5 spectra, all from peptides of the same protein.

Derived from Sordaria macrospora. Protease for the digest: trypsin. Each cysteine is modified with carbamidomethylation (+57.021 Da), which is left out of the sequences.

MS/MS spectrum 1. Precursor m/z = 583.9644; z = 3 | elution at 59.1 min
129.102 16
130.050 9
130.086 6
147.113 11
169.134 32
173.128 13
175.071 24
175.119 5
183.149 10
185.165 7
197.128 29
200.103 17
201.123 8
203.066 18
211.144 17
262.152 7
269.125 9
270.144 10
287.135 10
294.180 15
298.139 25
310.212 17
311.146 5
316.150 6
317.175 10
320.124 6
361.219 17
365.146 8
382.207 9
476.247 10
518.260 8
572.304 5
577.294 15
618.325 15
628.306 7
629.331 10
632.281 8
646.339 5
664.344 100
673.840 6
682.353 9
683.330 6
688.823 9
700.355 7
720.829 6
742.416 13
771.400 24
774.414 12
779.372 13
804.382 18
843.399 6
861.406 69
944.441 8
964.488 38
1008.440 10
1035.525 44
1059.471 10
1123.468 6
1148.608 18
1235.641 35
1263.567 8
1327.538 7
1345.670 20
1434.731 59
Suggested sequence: DSIAQSLAGKDPSWFK 0.99
Fragment annotation:
* 147.11 = y1+
* 294.18 = y2+
* 664.34 = y5+
* 779.37 = y6+
* 964.49 = y8+
* 1035.53 = y9+
* 1148.61 = y10+
* 1235.64 = y11+
* 618.33 = y11++
* 682.35 = y12++
* 1434.73 = y13+
* 774.41 = y14++
* 203.07 = b2+
* 316.15 = b3+
* 129.10 = y1-H2O+
* 130.09 = y1-NH3+
* 646.34 = y5-H2O+
* 673.84 = y12-NH3++
* 298.14 = b3-H2O+
* 175.07 = a2+
* 173.13 = SI-CO internal
* 200.10 = AQ internal
* 201.12 = SI internal
* 269.13 = AQS-H2O internal
* 287.14 = AQS internal

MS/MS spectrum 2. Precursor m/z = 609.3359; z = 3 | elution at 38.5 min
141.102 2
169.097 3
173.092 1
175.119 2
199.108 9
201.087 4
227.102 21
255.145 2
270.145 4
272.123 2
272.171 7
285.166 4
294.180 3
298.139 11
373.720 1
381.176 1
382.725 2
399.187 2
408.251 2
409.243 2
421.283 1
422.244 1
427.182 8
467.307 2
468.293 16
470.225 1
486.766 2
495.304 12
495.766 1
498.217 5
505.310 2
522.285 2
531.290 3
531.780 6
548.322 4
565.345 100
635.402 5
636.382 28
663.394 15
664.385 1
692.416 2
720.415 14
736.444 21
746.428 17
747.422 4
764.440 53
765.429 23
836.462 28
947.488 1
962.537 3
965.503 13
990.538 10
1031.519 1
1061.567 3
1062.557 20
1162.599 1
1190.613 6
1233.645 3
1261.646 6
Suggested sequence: GARPLPATPEAEAPPVPR 0.99
Fragment annotation:
* 175.12 = y1+
* 272.17 = y2+
* 468.29 = y4+
* 565.35 = y5+
* 636.38 = y6+
* 765.43 = y7+
* 836.46 = y8+
* 965.50 = y9+
* 1062.56 = y10+
* 531.78 = y10++
* 285.17 = b3+
* 495.30 = b5+
* 663.39 = b7+
* 764.44 = b8+
* 382.73 = b8++
* 990.54 = b10+
* 1061.57 = b11+
* 531.29 = b11++
* 1190.61 = b12+
* 1261.65 = b13+
* 255.15 = y2-NH3+
* 548.32 = y5-NH3+
* 947.49 = y9-H2O+
* 746.43 = b8-H2O+
* 747.42 = b8-NH3+
* 373.72 = b8-H2O++
* 422.24 = b9-H2O++
* 486.77 = b10-H2O++
* 522.29 = b11-H2O++
* 467.31 = a5+
* 635.40 = a7+
* 736.44 = a8+
* 962.54 = a10+
* 141.10 = PA-CO internal
* 169.10 = PA internal
* 173.09 = AT internal
* 199.11 = TP internal
* 201.09 = EA internal
* 227.10 = PE internal
* 270.15 = PAT internal
* 272.12 = AEA internal
* 294.18 = PPV internal
* 298.14 = PEA internal
* 399.19 = ATPE internal
* 427.18 = PEAE internal
* 498.22 = PEAEA internal

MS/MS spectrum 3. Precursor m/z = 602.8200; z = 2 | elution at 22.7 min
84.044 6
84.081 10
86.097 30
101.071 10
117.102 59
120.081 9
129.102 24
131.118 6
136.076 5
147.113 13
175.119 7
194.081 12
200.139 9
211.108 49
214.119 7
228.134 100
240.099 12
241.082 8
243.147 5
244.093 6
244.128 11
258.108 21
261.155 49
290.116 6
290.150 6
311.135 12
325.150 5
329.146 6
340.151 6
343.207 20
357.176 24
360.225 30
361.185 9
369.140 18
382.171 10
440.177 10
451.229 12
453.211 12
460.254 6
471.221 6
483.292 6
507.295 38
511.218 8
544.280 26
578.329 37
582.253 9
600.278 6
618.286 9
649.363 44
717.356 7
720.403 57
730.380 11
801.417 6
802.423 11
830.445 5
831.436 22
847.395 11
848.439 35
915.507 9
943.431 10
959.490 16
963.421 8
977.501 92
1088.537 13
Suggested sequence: VQEQAAAFVNK 0.99
Fragment annotation:
* 147.11 = y1+
* 261.16 = y2+
* 360.23 = y3+
* 507.30 = y4+
* 578.33 = y5+
* 649.36 = y6+
* 720.40 = y7+
* 977.50 = y9+
* 228.13 = b2+
* 357.18 = b3+
* 129.10 = y1-H2O+
* 243.15 = y2-H2O+
* 244.13 = y2-NH3+
* 831.44 = y8-NH3+
* 959.49 = y9-H2O+
* 1088.54 = y10-NH3+
* 544.28 = y10-H2O++
* 211.11 = b2-NH3+
* 340.15 = b3-NH3+
* 200.14 = a2+
* 214.12 = VN internal
* 240.10 = QE-H2O internal
* 258.11 = QE internal
* 290.15 = AAF internal
* 311.14 = EQA-H2O internal
* 329.15 = EQA internal
* 361.19 = FVN internal
* 84.04 = imm E-H2O
* 84.08 = imm K-NH3
* 101.07 = imm Q
* 120.08 = imm F

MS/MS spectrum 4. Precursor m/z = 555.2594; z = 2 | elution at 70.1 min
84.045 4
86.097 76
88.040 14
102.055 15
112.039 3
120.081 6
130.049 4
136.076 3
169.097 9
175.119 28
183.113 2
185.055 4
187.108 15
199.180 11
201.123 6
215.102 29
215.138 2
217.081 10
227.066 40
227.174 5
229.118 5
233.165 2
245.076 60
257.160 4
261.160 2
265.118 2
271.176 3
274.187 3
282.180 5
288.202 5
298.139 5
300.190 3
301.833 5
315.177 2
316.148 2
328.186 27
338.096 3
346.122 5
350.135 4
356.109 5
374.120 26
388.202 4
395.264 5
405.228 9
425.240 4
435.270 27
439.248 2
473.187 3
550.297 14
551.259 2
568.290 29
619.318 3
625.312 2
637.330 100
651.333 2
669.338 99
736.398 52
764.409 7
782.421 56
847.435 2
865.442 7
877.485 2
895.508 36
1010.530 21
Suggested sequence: [Acetyl]-SDEVSDFLR 0.99
Fragment annotation:
* 175.12 = y1+
* 288.20 = y2+
* 435.27 = y3+
* 550.30 = y4+
* 637.33 = y5+
* 736.40 = y6+
* 865.44 = y7+
* 130.05 = b1+
* 245.08 = b2+
* 374.12 = b3+
* 473.19 = b4+
* 271.18 = y2-NH3+
* 619.32 = y5-H2O+
* 847.44 = y7-H2O+
* 227.07 = b2-H2O+
* 356.11 = b3-H2O+
* 102.06 = a1+
* 217.08 = a2+
* 346.12 = a3+
* 169.10 = VS-H2O internal
* 187.11 = VS internal
* 201.12 = EV-CO internal
* 229.12 = EV internal
* 233.17 = FL-CO internal
* 261.16 = FL internal
* 298.14 = EVS-H2O internal
* 316.15 = EVS internal
* 350.14 = SDF internal
* 84.05 = imm E-H2O
* 86.10 = imm L/I
* 88.04 = imm D
* 120.08 = imm F
Likely also present: VDLLTYMVR (2+, m/z 555.30): b2+ 215.10, y2+ 274.19, b3+ 328.19, y3+ 405.23, y4+ 568.29, y5+ 669.34, y6+ 782.42, y7+ 895.51, y8+ 1010.53

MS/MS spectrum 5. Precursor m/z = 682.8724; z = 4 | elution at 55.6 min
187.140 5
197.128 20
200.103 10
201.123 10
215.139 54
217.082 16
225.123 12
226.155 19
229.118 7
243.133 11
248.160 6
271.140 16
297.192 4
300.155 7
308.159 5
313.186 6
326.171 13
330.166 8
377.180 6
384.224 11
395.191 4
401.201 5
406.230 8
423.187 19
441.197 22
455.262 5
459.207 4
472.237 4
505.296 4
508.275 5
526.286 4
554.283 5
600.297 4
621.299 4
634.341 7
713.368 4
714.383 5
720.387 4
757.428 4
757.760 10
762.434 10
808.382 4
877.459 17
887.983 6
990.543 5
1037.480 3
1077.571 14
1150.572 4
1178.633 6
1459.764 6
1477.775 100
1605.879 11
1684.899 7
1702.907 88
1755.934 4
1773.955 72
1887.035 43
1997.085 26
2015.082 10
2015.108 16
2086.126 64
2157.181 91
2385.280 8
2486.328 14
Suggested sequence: ELTDIAAQIAPKPTTTSLDKEVSATK 0.99
Fragment annotation:
* 248.16 = y2+
* 406.23 = y4+
* 505.30 = y5+
* 634.34 = y6+
* 762.43 = y7+
* 877.46 = y8+
* 990.54 = y9+
* 1077.57 = y10+
* 1178.63 = y11+
* 1477.78 = y14+
* 1605.88 = y15+
* 1702.91 = y16+
* 1773.96 = y17+
* 1887.04 = y18+
* 2015.11 = y19+
* 2086.13 = y20+
* 2157.18 = y21+
* 757.43 = y22+++
* 2385.28 = y23+
* 2486.33 = y24+
* 243.13 = b2+
* 459.21 = b4+
* 1459.76 = y14-H2O+
* 1684.90 = y16-H2O+
* 1755.93 = y17-H2O+
* 1997.09 = y19-H2O+
* 225.12 = b2-H2O+
* 326.17 = b3-H2O+
* 441.20 = b4-H2O+
* 554.28 = b5-H2O+
* 215.14 = a2+
* 201.12 = SL internal
* 217.08 = TD internal
* 226.16 = PK internal
* 229.12 = DI internal
* 271.14 = AAQ internal
* 297.19 = APK internal
* 300.16 = DIA internal
* 330.17 = LTD internal
* 401.20 = TDIA internal
* 472.24 = DKEV internal
Likely also present: AAGLAAETLTFATK (2+, m/z 682.88): b3+ 200.10, b4+ 313.19, b5+ 384.22, b6+ 455.26

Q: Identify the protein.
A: Gelsolin (SMACR_02222, A0A8S8ZRN0).